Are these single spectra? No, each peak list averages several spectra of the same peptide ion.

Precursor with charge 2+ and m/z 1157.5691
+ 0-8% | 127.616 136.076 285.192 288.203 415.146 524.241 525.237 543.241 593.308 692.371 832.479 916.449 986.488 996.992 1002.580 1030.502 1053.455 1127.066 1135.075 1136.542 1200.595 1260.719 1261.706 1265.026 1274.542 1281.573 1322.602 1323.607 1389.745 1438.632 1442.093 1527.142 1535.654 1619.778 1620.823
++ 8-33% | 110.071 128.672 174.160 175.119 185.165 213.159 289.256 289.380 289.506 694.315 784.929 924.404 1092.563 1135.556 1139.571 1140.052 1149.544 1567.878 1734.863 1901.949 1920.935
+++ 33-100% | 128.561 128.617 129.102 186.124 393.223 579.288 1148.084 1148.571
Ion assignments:
y1: 175.12
y3: 393.22
y5: 579.29
y6: 694.32
y8: 924.40
y9: 1053.46
y11: 1281.57
b11: 1261.71
b14: 1620.82
b18++: 996.99
p-H2O++: 1148.57
H immonium: 110.07
Proposed peptide: ELVHN[+0.9840]VALRVEETEDADAFR [90%]
Mods: deamidation on N5
Molecular formula: C99H156N28O36
Taxon: Escherichia coli
Residues whose order the peaks leave open: E1-R9, V10-E11, T13-E14, A16-D17

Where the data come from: The analysed material came from Escherichia coli. Fragmentation was carried out by HCD.